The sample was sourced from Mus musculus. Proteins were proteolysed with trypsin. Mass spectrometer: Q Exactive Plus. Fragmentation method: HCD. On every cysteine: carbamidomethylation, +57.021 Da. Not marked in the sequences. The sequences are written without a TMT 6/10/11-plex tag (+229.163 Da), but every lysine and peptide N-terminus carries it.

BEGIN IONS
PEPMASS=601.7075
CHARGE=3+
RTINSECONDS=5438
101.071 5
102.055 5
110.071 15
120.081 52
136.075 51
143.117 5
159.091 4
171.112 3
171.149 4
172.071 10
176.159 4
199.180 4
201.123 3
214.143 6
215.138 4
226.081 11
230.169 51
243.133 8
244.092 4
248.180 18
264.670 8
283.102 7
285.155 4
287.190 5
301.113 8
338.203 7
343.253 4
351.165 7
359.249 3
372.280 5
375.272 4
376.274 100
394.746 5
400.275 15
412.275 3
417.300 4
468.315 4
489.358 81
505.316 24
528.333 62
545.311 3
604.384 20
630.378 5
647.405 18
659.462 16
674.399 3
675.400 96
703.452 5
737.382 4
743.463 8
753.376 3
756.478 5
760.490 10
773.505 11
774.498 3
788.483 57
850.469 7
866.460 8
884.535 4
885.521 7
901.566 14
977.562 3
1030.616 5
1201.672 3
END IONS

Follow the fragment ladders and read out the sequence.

Given a precursor m/z of 601.7075 and a charge of 3+, the neutral mass equals 1802.101 Da.

y ladder (C-terminus first), start = water + proton (19.018):
y1 376.274: +357.256 = K(+229.16)
y2 489.358: +113.084 = L/I
y4 659.462: +170.104 = possibly A + V, or G + L/I (order not shown)
y5 773.505: +114.043 = N
Going from the last y ion to the whole peptide (MH+): 1029.60 = a stretch of undetermined residues

Reading from the N-terminal end, the b series starts at a proton (1.007):
b1 287.190: +286.183 = G with the terminal +229.16
b2 400.275: +113.085 = L/I
b3 528.333: +128.058 = Q
b4 675.400: +147.067 = F
b5 788.483: +113.083 = L/I
b6 901.566: +113.083 = L/I
b7 1030.616: +129.050 = E
b9 1201.672: +171.056 = possibly G + N (order not shown)
From the end of the b ladder to the whole peptide (MH+, less water): 583.43 = a stretch of undetermined residues

Across the two ladders, b 1201.672 to the complement of y 659.462: 57.02 = G
Across the two ladders, b 1201.672 to the complement of y 489.358: 113.09 = L/I

Matched to GIQFLIENGLLK, 1802.107 Da calc. Caveat: nothing in these steps tells L from I.

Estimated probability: 99%
Ion assignments:
  376.274 y1
  675.400 b4
  489.358 y2
  528.333 b3
  788.483 b5
  120.081 F immonium
  230.169 cleaved tag
  647.405 a4
  659.462 y4
  400.275 b2
  901.566 b6
  226.081 EN-H2O internal
  773.505 y5
  760.490 a5
  172.071 NG internal
  301.113 ENG internal
  243.133 IE internal
  283.102 ENG-H2O internal
  885.521 y6-NH3
  287.190 b1
  102.055 E immonium
  101.071 Q immonium
  1030.616 b7
  372.280 a2
  756.478 y5-NH3
  143.117 GL-CO internal
  215.138 IE-CO internal
  244.092 EN internal
  884.535 b6-NH3
  285.155 NGL internal
  171.112 GL internal
  359.249 y1-NH3
  1201.672 b9